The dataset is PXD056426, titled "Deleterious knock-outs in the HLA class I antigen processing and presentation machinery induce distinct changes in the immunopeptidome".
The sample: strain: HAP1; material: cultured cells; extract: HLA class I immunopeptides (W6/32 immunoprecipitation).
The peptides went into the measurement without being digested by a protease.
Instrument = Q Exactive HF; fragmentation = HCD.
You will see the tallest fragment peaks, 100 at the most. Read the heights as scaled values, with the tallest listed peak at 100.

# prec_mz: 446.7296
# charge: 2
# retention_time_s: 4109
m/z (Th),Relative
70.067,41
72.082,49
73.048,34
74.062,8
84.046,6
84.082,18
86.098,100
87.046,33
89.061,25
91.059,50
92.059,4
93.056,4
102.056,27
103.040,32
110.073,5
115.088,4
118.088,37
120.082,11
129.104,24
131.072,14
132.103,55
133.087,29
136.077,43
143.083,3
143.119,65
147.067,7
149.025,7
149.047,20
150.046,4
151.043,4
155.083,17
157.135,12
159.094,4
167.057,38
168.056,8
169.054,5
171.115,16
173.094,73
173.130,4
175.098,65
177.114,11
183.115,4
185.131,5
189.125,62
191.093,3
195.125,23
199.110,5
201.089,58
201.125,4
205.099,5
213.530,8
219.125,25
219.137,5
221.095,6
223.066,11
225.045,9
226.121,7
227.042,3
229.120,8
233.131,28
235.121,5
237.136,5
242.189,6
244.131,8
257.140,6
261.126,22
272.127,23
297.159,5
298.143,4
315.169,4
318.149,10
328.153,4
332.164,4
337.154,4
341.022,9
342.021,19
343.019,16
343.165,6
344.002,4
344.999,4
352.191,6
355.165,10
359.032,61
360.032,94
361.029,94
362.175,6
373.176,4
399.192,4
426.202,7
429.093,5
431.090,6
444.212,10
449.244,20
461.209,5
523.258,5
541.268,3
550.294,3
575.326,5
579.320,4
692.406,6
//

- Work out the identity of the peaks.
  y1 +I 132.103
y2 +G 189.125
y3 +Y 352.191
y4 +P 449.244
y5 +T 550.294
b2 +AE 201.089
b3 +A 272.127
b4 +A 343.165
b5 +T 444.212
b6 +P 541.268
y2-H2O 171.115
b5-H2O 426.202
b6-H2O 523.258
a2 173.094
a3 244.131
a4 315.169
int. PYG 318.149
int. TPY 362.175
int. EAAT 373.176
P immonium 70.067
T immonium 74.062
E-H2O immonium 84.046
L/I immonium 86.098
E immonium 102.056
Y immonium 136.077

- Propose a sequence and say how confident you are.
  AEAATPYGI
Conf.: almost certain

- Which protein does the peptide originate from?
  Splicing factor 3B subunit 1 (SF3B1, O75533), residues 713 to 721.

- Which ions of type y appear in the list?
  y1, y2, y3, y4 and y5.